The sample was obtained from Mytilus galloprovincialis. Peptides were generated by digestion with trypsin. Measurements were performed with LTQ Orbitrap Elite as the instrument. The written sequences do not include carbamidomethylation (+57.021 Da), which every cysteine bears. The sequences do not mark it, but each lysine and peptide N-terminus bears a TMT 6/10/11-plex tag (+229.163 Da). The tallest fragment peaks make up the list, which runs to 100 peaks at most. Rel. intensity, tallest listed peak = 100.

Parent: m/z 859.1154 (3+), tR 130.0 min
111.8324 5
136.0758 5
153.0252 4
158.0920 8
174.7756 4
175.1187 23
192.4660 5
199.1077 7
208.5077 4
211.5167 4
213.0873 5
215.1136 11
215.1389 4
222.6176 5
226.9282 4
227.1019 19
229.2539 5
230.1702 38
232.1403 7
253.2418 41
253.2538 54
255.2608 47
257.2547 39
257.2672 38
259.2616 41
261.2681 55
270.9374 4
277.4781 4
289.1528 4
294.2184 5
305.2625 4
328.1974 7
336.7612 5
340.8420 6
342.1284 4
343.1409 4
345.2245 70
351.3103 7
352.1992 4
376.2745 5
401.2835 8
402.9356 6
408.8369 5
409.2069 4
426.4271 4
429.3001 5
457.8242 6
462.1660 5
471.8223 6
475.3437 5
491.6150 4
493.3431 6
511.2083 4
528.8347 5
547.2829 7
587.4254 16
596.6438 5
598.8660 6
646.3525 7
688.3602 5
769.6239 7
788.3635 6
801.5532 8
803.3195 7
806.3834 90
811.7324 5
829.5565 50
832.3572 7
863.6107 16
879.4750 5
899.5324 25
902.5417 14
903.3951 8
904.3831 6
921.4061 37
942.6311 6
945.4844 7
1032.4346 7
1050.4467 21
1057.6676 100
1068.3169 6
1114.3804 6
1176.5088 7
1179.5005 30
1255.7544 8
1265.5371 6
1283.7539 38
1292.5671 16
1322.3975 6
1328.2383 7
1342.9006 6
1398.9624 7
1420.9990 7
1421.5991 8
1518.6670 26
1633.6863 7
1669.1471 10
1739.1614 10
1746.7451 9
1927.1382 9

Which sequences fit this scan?
KIELDPEIEEN[+0.9840]CVSDLGR (99%)

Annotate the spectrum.
158.0920 (y1-17), 175.1187 (y1), 199.1077 (int. PE-28), 213.0873 (int. DP), 215.1136 (y2-17), 227.1019 (int. PE), 230.1702 (cleaved tag), 232.1403 (y2), 294.2184 (b1^2+), 328.1974 (y3-17), 342.1284 (int. DPE), 345.2245 (y3), 462.1660 (int. N[+0.9840]CVS), 471.8223 (b4^2+), 547.2829 (y5), 587.4254 (b1), 646.3525 (y6), 788.3635 (y7-18), 801.5532 (a3), 806.3834 (y7), 829.5565 (b3), 903.3951 (y8-18), 904.3831 (y8-17), 921.4061 (y8), 942.6311 (b4), 1032.4346 (y9-18), 1050.4467 (y9), 1057.6676 (b5), 1179.5005 (y10), 1283.7539 (b7), 1292.5671 (y11), 1421.5991 (y12), 1518.6670 (y13), 1633.6863 (y14)

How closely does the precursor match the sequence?
The calculated m/z equals 859.1157; accordingly, the error equals -0.4 ppm.

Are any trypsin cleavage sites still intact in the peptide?
No cut occurred after K1, so the count is 1.

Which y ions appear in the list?
y1, y2, y3, y5, y6, y7, y8, y9, y10, y11, y12, y13 and y14.